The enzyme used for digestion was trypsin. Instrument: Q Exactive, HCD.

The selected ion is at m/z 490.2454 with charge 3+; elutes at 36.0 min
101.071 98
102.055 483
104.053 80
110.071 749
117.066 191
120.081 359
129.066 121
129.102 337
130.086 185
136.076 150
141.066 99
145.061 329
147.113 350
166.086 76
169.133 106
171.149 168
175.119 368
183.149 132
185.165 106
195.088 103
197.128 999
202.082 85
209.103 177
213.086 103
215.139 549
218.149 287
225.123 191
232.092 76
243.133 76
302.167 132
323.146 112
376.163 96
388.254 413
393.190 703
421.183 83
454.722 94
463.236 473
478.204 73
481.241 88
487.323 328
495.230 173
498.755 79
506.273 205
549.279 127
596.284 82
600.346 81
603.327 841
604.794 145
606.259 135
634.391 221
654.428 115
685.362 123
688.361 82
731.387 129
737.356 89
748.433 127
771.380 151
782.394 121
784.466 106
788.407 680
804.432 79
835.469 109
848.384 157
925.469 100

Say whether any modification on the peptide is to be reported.
No modification to report.

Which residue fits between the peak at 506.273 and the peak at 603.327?
Peak-to-peak difference 97.054; matches proline (P), residue mass 97.053.

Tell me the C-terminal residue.
R (arginine).

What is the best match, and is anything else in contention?
ELETAHGQPLSMR
Estimated probability: 99%

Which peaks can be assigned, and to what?
- imm Q, 101.071
- a1, 102.055
- imm M, 104.053
- imm H, 110.071
- y1, 175.119
- int. HG, 195.088
- int. AH, 209.103
- a2, 215.139
- b2-H2O, 225.123
- b2, 243.133
- y5²⁺, 302.167
- int. HGQ, 323.146
- y3-NH3, 376.163
- y3, 393.190
- y8-NH3²⁺, 454.722
- y8²⁺, 463.236
- y9²⁺, 498.755
- y4, 506.273
- y10²⁺, 549.279
- y5, 603.327
- y11-H2O²⁺, 604.794
- y6, 731.387
- y7-NH3, 771.380
- y7, 788.407
- b8-H2O, 848.384
- y8, 925.469

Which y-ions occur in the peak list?
y1, y3, y4, y5, y6, y7, y8, y9 and y10.

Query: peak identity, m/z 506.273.
m/z 506.273, ion y4, the last 4 residues (LSMR), charge 1+.